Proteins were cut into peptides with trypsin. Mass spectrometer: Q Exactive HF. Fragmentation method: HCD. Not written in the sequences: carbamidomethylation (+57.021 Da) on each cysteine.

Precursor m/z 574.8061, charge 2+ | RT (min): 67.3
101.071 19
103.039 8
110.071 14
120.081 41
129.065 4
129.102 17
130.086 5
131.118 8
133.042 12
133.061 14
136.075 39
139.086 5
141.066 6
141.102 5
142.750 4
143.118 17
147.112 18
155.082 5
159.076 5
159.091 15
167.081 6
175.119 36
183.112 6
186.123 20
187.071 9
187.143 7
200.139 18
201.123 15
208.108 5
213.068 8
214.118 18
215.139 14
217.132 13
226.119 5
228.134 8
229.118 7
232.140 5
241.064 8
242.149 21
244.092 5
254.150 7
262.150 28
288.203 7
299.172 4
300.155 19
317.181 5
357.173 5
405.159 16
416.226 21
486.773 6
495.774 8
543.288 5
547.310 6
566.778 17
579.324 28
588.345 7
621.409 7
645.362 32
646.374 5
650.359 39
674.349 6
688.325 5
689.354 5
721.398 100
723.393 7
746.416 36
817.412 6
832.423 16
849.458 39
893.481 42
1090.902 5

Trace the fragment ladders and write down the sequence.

Precursor m/z 574.8061, charge 2+, neutral mass 1147.598 Da.

y series, read from the C-terminus, starting from water plus a proton (19.018):
y1 175.119: +156.101 = R
y2 288.203: +113.084 = L/I
y4 579.324: +291.121 = a gap that could be Q + Y
y5 650.359: +71.035 = A
y6 721.398: +71.039 = A
y7 849.458: +128.060 = Q
From the final y ion to the whole peptide (MH+): 299.15 = a gap that could be L/I + W

b-ion series, N-terminus onward, starting at 1.007 (a proton):
b(n) 187.071: +186.064 = a gap that could be W, or A + D, or E + G
b(n) 300.155: +113.084 = L/I

The steps fix (186.064 Da)LQAA(291.121 Da)LR, where a mass stands for residues that they leave open. L is written for L/I.

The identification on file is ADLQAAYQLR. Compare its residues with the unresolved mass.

186.064: AD, 186.064 by calculation
291.121: YQ, 291.122 by calculation
Peptide mass: 1147.599 Da (calculated).

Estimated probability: 99%
Peaks accounted for:
101.071	Q immonium
136.075	Y immonium
159.076	a2+
175.119	y1+
187.071	b2+
288.203	y2+
300.155	b3+
579.324	y4+
650.359	y5+
721.398	y6+
832.423	y7-NH3+
849.458	y7+